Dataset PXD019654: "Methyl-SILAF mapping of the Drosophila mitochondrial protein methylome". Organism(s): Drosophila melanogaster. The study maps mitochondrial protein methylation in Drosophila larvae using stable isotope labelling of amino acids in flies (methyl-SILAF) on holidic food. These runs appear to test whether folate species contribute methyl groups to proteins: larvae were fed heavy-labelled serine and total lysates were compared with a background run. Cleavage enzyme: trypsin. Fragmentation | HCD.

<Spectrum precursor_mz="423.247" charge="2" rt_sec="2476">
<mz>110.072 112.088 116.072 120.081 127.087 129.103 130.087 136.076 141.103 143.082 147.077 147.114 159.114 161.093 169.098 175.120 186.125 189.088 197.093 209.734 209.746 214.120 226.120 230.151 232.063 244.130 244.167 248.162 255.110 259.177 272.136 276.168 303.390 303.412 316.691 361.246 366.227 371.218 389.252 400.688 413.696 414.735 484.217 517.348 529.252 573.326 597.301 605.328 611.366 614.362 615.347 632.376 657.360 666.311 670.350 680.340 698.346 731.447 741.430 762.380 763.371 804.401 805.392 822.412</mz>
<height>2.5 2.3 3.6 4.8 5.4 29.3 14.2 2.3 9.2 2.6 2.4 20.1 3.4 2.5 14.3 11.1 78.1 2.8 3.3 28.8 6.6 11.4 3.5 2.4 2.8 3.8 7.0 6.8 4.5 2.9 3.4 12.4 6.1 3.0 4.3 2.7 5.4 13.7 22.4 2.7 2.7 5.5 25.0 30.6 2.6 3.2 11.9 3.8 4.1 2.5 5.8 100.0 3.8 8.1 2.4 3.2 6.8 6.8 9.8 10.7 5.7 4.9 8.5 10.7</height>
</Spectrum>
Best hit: NVDKLTR, secure, 99%
Chemical formula: C35H64N12O12
Calculated mass: 844.4767 Da
Matched intensity: 47%
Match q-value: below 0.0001
Protein match: Isochorismatase domain-containing protein 1 (Dmel\CG3663, Q9W127)
Protein positions: 37-43
Taxon: Drosophila melanogaster
Measured neutral mass: 844.479 Da
Order taken from the database: none
Ions assigned:
* 112.088 = imm. R-NH3
* 175.120 = y1
* 186.125 = a2
* 197.093 = b2-NH3
* 214.120 = b2
* 244.130 = internal DK
* 259.177 = y4++
* 276.168 = y2
* 316.691 = y5++
* 366.227 = y6++
* 389.252 = y3
* 414.735 = precursor-NH3++
* 517.348 = y4
* 614.362 = y5-H2O
* 615.347 = y5-NH3
* 632.376 = y5
* 731.447 = y6